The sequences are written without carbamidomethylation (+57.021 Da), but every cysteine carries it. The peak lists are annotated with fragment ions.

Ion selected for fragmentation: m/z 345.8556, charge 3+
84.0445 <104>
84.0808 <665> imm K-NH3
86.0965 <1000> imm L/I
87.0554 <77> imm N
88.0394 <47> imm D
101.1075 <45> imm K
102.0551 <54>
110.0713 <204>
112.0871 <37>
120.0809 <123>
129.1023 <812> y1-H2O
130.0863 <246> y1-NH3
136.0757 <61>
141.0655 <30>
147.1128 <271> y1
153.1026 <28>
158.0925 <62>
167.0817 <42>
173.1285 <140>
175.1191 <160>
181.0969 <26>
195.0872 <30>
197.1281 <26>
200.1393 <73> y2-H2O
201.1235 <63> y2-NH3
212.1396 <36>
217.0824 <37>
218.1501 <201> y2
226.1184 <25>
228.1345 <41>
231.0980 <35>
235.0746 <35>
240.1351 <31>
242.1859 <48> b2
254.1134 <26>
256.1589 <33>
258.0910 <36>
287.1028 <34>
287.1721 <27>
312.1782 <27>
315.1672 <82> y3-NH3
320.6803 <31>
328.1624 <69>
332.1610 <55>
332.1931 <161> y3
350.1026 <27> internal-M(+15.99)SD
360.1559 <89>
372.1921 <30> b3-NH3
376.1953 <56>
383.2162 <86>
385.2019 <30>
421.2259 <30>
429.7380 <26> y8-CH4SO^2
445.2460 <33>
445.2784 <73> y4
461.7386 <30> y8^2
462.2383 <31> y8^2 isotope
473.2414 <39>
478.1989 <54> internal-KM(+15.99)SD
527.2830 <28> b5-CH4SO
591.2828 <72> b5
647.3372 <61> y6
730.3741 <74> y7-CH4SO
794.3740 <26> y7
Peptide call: IKM(+15.99)SDLNAK (very strong, 99%)
Bonds covered: 7 of 8; Order not fixed by the main ion series: S4-D5

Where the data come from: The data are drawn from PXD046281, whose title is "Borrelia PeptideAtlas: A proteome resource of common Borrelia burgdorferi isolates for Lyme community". The biological material was derived from Borreliella burgdorferi.